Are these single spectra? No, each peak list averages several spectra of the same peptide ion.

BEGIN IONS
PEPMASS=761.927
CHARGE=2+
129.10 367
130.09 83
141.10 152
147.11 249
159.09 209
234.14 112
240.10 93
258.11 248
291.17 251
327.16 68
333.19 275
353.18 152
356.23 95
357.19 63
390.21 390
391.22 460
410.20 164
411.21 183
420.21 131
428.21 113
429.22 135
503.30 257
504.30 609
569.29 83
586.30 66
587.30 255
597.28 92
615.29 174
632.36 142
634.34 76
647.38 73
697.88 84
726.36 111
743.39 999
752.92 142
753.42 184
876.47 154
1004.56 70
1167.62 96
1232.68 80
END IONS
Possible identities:
  [+57.0215]-KGIYKLETLEGSK (confidence 60%)
  K[+57.0215]GIYKLETLEGSK (confidence 25%)
  KGIYK[+57.0215]LETIEGSK (confidence 5%)
Peak annotations, taking the likeliest candidate:
  129.10 y(1)-H2O
  130.09 y(1)-NH3
  147.11 y(1)
  234.14 y(2)
  291.17 y(3)
  356.23 b(3)
  420.21 y(4)
  634.34 y(6)
  647.38 b(5)
  752.92 precursor-H2O++
  753.42 precursor-NH3++
  876.47 y(8)
  1004.56 y(9)
  1167.62 y(10)
  1232.68 b(10)

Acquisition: The biological source of the sample is Escherichia coli. Which fragmentation method? HCD.